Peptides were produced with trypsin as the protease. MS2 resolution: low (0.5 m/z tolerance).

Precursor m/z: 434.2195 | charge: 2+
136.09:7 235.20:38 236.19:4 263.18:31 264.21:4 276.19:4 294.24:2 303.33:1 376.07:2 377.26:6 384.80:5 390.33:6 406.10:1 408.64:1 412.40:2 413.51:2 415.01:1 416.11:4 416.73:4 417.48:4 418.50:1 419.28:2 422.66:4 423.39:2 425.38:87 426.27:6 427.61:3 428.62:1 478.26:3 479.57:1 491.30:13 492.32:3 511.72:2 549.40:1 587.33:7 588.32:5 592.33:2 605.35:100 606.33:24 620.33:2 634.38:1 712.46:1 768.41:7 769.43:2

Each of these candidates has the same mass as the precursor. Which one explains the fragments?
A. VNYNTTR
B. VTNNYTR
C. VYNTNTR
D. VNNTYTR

C: VYNTNTR. Matched b and y fragment ions: 6 for A, 4 for B, 11 for C and 4 for D.

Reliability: 99%
Ion assignments:
immonium Y	136.09
a2	235.20
b2	263.18
y2	276.19
b3	377.26
y6²⁺	384.80
y3	390.33
precursor-H2O²⁺	425.38
b4	478.26
y4	491.30
y4+i	492.32
y5-H2O	587.33
b5	592.33
y5	605.35
y5+i	606.33
y6	768.41
y6+i	769.43